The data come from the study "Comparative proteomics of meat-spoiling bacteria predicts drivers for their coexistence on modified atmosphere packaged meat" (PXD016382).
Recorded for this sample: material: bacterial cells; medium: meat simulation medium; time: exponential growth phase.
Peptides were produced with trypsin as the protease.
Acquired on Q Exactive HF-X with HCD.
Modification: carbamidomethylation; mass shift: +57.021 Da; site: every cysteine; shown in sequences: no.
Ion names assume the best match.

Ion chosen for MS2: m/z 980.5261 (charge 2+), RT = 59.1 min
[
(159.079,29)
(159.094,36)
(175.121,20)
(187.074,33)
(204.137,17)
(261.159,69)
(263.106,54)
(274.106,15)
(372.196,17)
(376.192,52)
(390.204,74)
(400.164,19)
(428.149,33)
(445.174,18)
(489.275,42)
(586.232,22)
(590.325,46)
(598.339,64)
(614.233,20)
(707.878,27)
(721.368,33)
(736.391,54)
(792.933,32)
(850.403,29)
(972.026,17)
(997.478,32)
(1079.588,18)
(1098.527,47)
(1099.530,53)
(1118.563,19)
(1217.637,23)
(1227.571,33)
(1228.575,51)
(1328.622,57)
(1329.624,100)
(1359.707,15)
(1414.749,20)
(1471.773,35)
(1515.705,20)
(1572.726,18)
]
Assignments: {"175.121": "y1+", "1079.588": "y9+", "1414.749": "y12+", "707.878": "y12++", "1471.773": "y13+", "736.391": "y13++", "792.933": "y14++", "263.106": "b2+", "376.192": "b3+", "489.275": "b4+"}
Best hit: DFLLGPTHEEAFTTLIR
Estimated confidence: 90%
Mass error: +14.0 ppm
Share of listed intensity explained: 25%
Order taken from the database: D1-F2, P6-H8, E9-I16
Probably co-isolated: VLELM[Oxidation]AAVDEYIPTPQR, charge 2, m/z 981.03; its peaks: y5+ 598.339, y9+ 1118.563, y10+ 1217.637, y12+ 1359.707